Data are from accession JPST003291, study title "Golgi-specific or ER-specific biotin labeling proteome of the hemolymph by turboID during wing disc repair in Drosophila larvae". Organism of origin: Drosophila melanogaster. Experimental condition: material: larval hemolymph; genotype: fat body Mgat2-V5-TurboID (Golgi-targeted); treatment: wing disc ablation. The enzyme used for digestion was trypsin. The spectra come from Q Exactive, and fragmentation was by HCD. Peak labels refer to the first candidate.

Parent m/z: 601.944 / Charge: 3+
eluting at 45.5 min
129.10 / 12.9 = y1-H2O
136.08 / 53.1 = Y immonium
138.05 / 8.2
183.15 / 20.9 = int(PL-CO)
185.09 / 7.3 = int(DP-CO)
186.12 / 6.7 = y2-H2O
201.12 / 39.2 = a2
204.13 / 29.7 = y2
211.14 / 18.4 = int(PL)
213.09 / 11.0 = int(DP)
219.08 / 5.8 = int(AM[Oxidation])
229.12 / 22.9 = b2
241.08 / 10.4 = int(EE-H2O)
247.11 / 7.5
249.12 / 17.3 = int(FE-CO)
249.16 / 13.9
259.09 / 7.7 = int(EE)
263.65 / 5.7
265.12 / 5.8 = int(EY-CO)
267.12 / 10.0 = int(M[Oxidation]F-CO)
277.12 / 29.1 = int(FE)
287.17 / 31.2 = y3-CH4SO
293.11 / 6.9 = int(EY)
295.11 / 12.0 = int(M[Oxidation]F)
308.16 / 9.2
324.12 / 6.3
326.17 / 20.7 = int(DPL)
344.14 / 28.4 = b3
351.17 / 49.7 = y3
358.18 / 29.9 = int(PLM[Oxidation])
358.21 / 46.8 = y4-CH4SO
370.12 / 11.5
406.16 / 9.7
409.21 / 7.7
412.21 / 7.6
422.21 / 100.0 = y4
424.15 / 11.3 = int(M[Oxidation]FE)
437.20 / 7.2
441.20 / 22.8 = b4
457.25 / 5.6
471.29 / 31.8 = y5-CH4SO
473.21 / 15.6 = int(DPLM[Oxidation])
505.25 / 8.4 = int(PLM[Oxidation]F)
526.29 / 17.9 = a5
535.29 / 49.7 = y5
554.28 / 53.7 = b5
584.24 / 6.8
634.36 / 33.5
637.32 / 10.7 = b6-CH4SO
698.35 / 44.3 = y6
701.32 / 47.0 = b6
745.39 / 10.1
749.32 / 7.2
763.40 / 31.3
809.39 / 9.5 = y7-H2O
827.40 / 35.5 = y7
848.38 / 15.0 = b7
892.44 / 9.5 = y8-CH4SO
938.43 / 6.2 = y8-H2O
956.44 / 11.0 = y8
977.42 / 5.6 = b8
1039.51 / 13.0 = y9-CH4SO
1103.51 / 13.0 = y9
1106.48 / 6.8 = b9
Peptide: VEDPLM[Oxidation]FEEYIAM[Oxidation]GK (almost certain)
Mods: oxidation on M6 and oxidation on M13; Molecular formula: C80H122N16O27S2; Calculated mass: 1802.8107 Da; Explained intensity: 85%; Cleavages seen: 12 of 14; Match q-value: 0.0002; Source protein: Larval serum protein 1 alpha chain (Lsp1alpha, P11995); Residues: 46-60; Protein's organism: Drosophila melanogaster; Neutral mass: 1802.810 Da; Residues whose order the peaks leave open: V1-E2, G14-K15